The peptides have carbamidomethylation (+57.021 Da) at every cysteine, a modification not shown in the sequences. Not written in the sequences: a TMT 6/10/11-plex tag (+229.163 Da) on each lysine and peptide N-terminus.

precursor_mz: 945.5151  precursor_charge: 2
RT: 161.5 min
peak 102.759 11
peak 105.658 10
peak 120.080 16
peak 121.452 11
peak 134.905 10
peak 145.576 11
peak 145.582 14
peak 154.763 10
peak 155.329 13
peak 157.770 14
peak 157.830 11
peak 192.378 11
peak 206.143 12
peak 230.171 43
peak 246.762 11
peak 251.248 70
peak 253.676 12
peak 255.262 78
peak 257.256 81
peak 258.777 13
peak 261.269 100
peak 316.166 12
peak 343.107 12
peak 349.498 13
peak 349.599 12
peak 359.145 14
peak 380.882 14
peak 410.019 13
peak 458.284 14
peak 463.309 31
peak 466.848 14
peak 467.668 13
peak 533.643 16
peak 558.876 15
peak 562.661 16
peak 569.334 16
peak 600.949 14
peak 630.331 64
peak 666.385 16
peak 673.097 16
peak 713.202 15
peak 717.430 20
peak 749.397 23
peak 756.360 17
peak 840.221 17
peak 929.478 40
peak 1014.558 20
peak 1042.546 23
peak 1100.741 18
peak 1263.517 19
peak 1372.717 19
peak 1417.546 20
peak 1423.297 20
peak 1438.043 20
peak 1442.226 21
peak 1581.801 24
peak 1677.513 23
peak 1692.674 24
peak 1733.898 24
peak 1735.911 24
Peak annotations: 230.17 = intact tag; 458.28 = b2; 463.31 = y2; 630.33 = b4; 749.40 = y6; 929.48 = b7; 1042.55 = b8
Possible peptides:
1. DLGDIGEIVGGGDSK - 90%
Modifications: only the fixed ones | Molecular formula: C75[13C]8H138N18[15N]2O29 | Monoisotopic mass: 1889.0148 Da | Backbone bonds with an ion: 6 of 14 | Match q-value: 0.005

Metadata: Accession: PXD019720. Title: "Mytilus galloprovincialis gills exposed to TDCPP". Species of origin: Mytilus galloprovincialis. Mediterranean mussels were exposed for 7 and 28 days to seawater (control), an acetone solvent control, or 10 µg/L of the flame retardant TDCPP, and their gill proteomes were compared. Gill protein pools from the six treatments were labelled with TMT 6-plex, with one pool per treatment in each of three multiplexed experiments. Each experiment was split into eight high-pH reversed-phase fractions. Experimental condition: run type: fraction series; material: gills; mixed conditions: control, solvent control (acetone) and TDCPP 10 µg/L at 7 and 28 days; extract: high pH reversed-phase peptide fraction; fraction: fraction 3. The peptides result from digestion with trypsin. Recorded on LTQ Orbitrap Elite.